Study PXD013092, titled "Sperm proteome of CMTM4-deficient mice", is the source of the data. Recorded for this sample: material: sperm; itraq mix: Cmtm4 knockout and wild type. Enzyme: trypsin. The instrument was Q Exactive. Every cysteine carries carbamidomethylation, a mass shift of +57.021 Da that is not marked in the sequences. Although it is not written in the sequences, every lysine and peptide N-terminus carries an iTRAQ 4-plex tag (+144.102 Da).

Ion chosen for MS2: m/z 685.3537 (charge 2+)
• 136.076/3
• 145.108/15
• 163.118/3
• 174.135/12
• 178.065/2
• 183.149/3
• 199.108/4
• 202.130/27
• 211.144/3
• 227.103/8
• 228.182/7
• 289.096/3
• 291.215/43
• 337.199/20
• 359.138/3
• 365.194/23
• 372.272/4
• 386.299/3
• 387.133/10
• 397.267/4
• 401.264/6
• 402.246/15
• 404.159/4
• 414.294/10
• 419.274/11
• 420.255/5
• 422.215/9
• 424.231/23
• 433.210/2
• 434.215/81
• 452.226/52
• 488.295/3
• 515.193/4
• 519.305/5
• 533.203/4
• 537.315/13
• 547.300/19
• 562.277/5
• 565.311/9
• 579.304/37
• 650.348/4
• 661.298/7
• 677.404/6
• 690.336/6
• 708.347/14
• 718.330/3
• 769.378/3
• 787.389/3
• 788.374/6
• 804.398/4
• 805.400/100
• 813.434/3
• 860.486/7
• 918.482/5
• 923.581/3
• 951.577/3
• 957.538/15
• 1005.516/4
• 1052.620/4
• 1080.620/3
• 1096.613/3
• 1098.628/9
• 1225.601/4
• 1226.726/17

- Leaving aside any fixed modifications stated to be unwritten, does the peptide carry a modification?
  Negative.

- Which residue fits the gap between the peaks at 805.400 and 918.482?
  The gap comes to 113.082. The residue that fits is leucine or isoleucine (L/I), residue mass 113.084.

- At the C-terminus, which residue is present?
  K (lysine).

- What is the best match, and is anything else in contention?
  GYSIPECQK
Probability: 0.99

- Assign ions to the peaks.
  805.400 (y5), 434.215 (b3-H2O), 452.226 (b3), 291.215 (y1), 579.304 (y3), 202.130 (b1), 424.231 (a3), 365.194 (b2), 337.199 (a2), 547.300 (b4-H2O), 145.108 (cleaved tag), 402.246 (y2-NH3), 708.347 (y4), 537.315 (a4), 174.135 (a1), 419.274 (y2), 387.133 (internal PEC), 565.311 (b4), 227.103 (internal PE), 788.374 (y5-NH3), 690.336 (y4-H2O), 401.264 (y2-H2O), 918.482 (y6), 562.277 (y3-NH3), 1005.516 (y7), 199.108 (internal PE-CO), 515.193 (internal PECQ), 183.149 (internal IP-CO), 787.389 (y5-H2O), 289.096 (internal CQ), 136.076 (Y immonium), 211.144 (internal IP)

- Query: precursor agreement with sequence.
  Since the calculated m/z is 685.3548, the error works out to -1.7 ppm.